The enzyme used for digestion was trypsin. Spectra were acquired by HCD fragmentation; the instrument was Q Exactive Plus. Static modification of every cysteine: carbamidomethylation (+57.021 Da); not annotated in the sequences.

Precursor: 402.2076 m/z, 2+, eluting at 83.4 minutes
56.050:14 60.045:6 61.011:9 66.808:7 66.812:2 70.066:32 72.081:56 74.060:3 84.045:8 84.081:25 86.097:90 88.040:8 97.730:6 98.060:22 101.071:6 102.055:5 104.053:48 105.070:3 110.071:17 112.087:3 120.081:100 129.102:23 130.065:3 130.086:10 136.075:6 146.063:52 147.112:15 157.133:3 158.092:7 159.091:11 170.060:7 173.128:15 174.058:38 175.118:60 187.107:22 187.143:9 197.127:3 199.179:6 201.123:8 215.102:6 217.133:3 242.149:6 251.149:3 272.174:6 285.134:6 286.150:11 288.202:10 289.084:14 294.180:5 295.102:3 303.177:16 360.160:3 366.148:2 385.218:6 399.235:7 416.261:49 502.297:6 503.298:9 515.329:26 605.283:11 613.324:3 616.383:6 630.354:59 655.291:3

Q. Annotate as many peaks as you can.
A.
ion	m/z
y1 +R	175.118
y2 +I	288.202
y5 +GIG	515.329
y6 +D	630.354
b1 +[+42.0106]-M	174.058
b2 +D	289.084
y1-NH3	158.092
y6-NH3	613.324
a1	146.063
immonium L/I	86.097
immonium D	88.040
immonium M	104.053
immonium R-NH3	112.087

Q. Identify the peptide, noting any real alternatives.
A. [+42.0106]-MDGIGIR
Est. probability: 0.90
Alternatives: none close

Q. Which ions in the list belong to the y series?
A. y1, y2, y5 and y6.

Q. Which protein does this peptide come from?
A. Isoform 2 of Myelin transcription factor 1 (Myt1, Q8CFC2-2), residues 2 to 8.

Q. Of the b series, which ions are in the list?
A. b1 and b2.

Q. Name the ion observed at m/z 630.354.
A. The signal at m/z 630.354 corresponds to y6, namely the last 6 residues (DGIGIR), charge 1+.